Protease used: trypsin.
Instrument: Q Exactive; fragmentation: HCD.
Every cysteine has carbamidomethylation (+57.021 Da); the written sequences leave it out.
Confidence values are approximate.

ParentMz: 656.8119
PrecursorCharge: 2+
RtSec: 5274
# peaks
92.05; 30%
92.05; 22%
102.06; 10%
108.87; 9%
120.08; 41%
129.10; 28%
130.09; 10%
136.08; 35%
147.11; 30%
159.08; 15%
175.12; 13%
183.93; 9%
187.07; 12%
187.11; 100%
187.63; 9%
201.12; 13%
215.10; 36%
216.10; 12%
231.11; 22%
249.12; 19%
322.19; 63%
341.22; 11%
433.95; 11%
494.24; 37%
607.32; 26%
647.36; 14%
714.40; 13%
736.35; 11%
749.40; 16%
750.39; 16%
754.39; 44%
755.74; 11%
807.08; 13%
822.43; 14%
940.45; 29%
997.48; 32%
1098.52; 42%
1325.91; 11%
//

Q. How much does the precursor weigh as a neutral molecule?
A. It comes to 1311.609 Da, via (m/z − 1.00728) × 2.

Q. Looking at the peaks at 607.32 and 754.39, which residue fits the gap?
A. The separation is 147.07, consistent with phenylalanine (F) at residue mass 147.07.

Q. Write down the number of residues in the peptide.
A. Residue count: 12.

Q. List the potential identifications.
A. DVTGGEFIGDFR
Confidence: 99%
Lower-ranked matches: none found

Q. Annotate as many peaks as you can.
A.
* 102.06 = imm. E
* 120.08 = imm. F
* 159.08 = int(TG)
* 175.12 = y1
* 187.07 = int(GE)
* 187.11 = a2
* 201.12 = int(VT)
* 215.10 = b2
* 216.10 = int(TGG)
* 322.19 = y2
* 494.24 = y4
* 607.32 = y5
* 754.39 = y6
* 940.45 = y8
* 997.48 = y9
* 1098.52 = y10

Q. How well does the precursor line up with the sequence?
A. Theoretical m/z 656.8120; mass error -0.2 ppm.

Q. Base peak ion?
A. The identity of the m/z 187.11 peak is a2: the first 2 residues (DV), charge 1+, minus CO.